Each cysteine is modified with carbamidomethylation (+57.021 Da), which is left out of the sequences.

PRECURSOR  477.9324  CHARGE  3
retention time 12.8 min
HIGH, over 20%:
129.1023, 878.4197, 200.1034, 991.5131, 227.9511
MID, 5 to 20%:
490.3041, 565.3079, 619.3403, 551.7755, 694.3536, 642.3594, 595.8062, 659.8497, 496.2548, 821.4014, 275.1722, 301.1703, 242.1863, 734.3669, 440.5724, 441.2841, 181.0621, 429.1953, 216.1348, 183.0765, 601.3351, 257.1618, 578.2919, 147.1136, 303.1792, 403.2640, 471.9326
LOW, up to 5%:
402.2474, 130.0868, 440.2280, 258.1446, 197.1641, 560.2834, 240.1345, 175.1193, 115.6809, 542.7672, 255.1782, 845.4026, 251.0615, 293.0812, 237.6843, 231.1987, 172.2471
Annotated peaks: y1 = 147.1136 | y2 = 275.1722 | y3 = 403.2640 | y4 = 490.3041 | y5 = 619.3403 | y6 = 734.3669 | y7 = 821.4014 | y8 = 878.4197 | y9 = 991.5131 | y9++ = 496.2548 | y10++ = 560.2834 | y11++ = 595.8062 | y12++ = 659.8497 | b2 = 242.1863 | b4 = 441.2841 | y1-H2O = 129.1023 | y1-NH3 = 130.0868 | y2-H2O = 257.1618 | y2-NH3 = 258.1446 | y5-H2O = 601.3351 | y5-H2O++ = 301.1703 | y10-NH3++ = 551.7755 | p-H2O+++ = 471.9326 | int(AQ) = 200.1034 | int(SK) = 216.1348
Ranking:
- LKAQLGSDESKQK (0.99)
Mods: none; Molecular formula: C60H106N18O22; Theoretical neutral mass: 1430.7729 Da; Share of listed intensity explained: 70%; Bonds covered: 12 of 12; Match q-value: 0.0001; Neutral mass: 1430.775 Da

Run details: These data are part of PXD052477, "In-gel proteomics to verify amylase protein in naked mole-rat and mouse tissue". The study's record names Mus musculus and Heterocephalus glaber. Sample details: extract: in-gel tryptic digest. Digested with trypsin. The instrument in this experiment was Orbitrap Exploris 480; ions were fragmented by HCD.